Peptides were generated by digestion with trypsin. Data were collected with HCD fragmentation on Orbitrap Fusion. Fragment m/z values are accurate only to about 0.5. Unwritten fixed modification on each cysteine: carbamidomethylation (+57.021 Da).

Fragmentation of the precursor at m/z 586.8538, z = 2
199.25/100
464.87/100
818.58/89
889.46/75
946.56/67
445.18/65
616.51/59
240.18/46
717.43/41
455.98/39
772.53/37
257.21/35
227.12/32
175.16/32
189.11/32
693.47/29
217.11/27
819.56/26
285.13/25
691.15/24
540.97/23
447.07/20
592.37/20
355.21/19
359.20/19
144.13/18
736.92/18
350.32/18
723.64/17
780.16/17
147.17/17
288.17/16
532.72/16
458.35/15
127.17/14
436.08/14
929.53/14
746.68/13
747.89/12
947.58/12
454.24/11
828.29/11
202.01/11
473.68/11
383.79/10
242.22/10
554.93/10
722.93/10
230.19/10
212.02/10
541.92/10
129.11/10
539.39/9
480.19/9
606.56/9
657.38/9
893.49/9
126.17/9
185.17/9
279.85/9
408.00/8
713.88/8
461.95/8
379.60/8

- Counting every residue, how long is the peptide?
  11 residues.

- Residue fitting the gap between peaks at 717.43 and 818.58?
  Gap 101.15: threonine (T), residue mass 101.05.

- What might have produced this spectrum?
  {"LIQTTGTVALR": 0.99}

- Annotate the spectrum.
  175.16 is y(1), 199.25 is a(2), 227.12 is b(2), 288.17 is y(2), 355.21 is b(3), 359.20 is y(3), 458.35 is y(4), 539.39 is b(5)-H2O, 616.51 is y(6), 717.43 is y(7), 818.58 is y(8), 819.56 is y(8) isotope, 929.53 is y(9)-NH3, 946.56 is y(9), 947.58 is y(9) isotope

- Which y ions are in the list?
  y1, y2, y3, y4, y6, y7, y8 and y9.

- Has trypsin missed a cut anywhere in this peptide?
  There are none.